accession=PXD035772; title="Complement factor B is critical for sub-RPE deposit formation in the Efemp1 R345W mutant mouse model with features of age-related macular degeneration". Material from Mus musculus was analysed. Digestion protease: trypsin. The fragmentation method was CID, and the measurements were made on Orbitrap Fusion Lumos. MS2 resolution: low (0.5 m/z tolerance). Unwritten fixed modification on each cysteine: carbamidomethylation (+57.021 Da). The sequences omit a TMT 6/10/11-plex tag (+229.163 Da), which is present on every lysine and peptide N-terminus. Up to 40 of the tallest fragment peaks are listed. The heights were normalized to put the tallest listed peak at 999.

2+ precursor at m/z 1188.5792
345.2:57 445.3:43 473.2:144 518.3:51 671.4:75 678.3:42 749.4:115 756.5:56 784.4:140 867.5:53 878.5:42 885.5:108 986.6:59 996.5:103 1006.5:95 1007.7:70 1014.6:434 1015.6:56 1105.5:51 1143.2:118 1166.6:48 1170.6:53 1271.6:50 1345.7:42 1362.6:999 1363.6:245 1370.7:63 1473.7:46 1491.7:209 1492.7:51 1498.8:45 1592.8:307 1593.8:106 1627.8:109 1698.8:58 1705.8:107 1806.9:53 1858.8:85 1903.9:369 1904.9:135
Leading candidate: DQPTLTEPCVQEACPVFR
Confidence in the match: 99%
Precursor error: -0.6 ppm
Intensity explained: 96%
Bonds covered: 13 of 17
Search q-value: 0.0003
Protein match: Papilin (Papln, Q9EPX2)
Protein positions: 468-485
Order taken from the database: P8-C9, P15-R18
Ion assignments:
518.3: y4+
678.3: y5+
749.4: y6+
878.5: y7+
1006.5: y8+
1105.5: y9+
1362.6: y11+
1491.7: y12+
1592.8: y13+
1705.8: y14+
1806.9: y15+
1903.9: y16+
345.2: b1+
473.2: b2+
671.4: b4+
784.4: b5+
885.5: b6+
1014.6: b7+
1271.6: b9+
1370.7: b10+
1498.8: b11+
1627.8: b12+
1698.8: b13+
1858.8: b14+
1345.7: y11-NH3+
1473.7: y12-H2O+
867.5: b6-H2O+
996.5: b7-H2O+
445.3: a2+
756.5: a5+
986.6: a7+
1007.7: y8+ iso1
1015.6: b7+ iso1
1363.6: y11+ iso1
1492.7: y12+ iso1
1593.8: y13+ iso1
1904.9: y16+ iso1